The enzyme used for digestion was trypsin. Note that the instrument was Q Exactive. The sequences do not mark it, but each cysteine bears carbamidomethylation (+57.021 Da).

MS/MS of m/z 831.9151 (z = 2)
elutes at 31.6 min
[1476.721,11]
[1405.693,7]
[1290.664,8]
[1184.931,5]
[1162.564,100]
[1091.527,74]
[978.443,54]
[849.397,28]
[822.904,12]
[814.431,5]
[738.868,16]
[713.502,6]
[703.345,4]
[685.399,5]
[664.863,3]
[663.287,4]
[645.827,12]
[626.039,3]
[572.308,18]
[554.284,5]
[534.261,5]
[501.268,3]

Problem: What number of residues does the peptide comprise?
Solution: 15 residues.

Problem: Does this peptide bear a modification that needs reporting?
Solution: No, none.

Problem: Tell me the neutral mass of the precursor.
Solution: 1661.816 Da. Working: subtract the proton mass 1.00728 from the m/z, then multiply by 2.

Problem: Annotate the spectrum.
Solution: y(4) (534.261), y(5) (663.287), y(7) (849.397), y(8) (978.443), y(9) (1091.527), y(10) (1162.564), y(11) (1290.664), y(11) 2+ (645.827), y(12) (1405.693), y(12) 2+ (703.345), y(13) (1476.721), y(13) 2+ (738.868), b(5) (501.268), b(6) (572.308), b(7) (685.399), b(8) (814.431), parent-H2O 2+ (822.904)

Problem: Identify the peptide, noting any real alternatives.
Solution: SVADKAIESVEETER
Probability: 0.99
Other possibilities: -

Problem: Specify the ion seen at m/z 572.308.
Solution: The peak at m/z 572.308 is assigned to b(6), which represents the first 6 residues (SVADKA), charge 1+.

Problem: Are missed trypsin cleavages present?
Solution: The number of missed sites is 1: after K5.

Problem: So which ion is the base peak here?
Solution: The peak at m/z 1162.564 belongs to y(10), i.e. the last 10 residues (AIESVEETER), charge 1+.